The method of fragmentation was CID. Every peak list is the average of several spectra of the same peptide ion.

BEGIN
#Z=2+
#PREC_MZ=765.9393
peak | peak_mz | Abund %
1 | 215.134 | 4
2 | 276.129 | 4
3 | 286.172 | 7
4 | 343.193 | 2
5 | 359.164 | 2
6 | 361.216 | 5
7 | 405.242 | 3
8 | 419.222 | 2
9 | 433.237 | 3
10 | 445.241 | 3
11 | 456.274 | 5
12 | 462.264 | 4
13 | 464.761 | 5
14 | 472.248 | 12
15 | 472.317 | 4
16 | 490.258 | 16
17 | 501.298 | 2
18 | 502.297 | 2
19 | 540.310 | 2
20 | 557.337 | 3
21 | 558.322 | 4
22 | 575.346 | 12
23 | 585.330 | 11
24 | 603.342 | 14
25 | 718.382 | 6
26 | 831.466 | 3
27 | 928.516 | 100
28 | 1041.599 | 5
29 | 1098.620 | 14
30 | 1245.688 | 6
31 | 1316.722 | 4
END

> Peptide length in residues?
Its length is 14 residues.

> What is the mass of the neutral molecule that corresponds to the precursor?
Subtract 1.00728 from the m/z and multiply the result by 2: 1529.864 Da.

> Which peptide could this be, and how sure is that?
TLAFGIPIMDAIIR (prob. 0.99)

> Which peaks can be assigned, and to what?
215.13  b2
276.13  int AFG
286.17  b3
405.24  a4
433.24  b4
462.26  a5
464.76  y8(2+)
472.25  b5-H2O
472.32  y4
490.26  b5
575.35  a6
585.33  b6-H2O
603.34  b6
718.38  y6
831.47  y7
928.52  y8
1041.60  y9
1098.62  y10
1245.69  y11
1316.72  y12

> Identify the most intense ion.
For m/z 928.516, the assignment is y8: the last 8 residues (PIMDAIIR), charge 1+.

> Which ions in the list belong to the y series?
y4, y6, y7, y8, y9, y10, y11 and y12.

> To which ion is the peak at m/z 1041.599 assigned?
For m/z 1041.599, the assignment is y9: the last 9 residues (IPIMDAIIR), charge 1+.